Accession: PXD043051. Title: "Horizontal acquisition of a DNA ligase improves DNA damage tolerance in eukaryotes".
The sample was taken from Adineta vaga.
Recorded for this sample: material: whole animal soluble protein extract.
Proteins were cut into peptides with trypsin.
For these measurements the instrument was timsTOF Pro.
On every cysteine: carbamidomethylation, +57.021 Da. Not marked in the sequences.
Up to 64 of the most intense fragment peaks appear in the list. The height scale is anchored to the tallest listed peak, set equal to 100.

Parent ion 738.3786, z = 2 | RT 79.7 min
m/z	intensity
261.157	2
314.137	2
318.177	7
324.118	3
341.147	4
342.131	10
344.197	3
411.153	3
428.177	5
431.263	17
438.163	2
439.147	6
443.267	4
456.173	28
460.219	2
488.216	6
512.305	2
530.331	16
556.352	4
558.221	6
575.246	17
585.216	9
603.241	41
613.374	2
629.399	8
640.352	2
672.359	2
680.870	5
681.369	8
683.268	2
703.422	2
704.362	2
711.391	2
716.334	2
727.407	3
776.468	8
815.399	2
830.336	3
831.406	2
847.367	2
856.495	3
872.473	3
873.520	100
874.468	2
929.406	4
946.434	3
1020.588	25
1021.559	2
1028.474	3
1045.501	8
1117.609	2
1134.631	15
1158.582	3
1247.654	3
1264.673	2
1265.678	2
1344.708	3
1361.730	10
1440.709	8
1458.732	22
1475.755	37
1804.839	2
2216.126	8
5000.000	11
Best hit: DPENFPFVVIGNK [0.65] / DPENFPFVVLGNK [0.35]
Precursor neutral mass: 1474.743 Da
What each peak is (first sequence): y2 (261.157), a3 (314.137), y3 (318.177), b3-H2O (324.118), internal-PEN (341.147), b3 (342.131), internal-PFV (344.197), a4 (428.177), y4 (431.263), b4-H2O (438.163), b4-NH3 (439.147), internal-PFVV (443.267), b4 (456.173), internal-PENF (488.216), y5 (530.331), internal-PFVVI (556.352), a5 (575.246), b5 (603.241), internal-PFVVIG (613.374), y6 (629.399), y12-NH3 2+ (672.359), y12 2+ (680.870), y12 2+ iso1 (681.369), b6-NH3 (683.268), y7 (776.468), b7-NH3 (830.336), b7 (847.367), y8-NH3 (856.495), y8 (873.520), b8-NH3 (929.406), b8 (946.434), y9 (1020.588), b9-NH3 (1028.474), b9 (1045.501), y10-NH3 (1117.609), y10 (1134.631), b10 (1158.582), p (1475.755)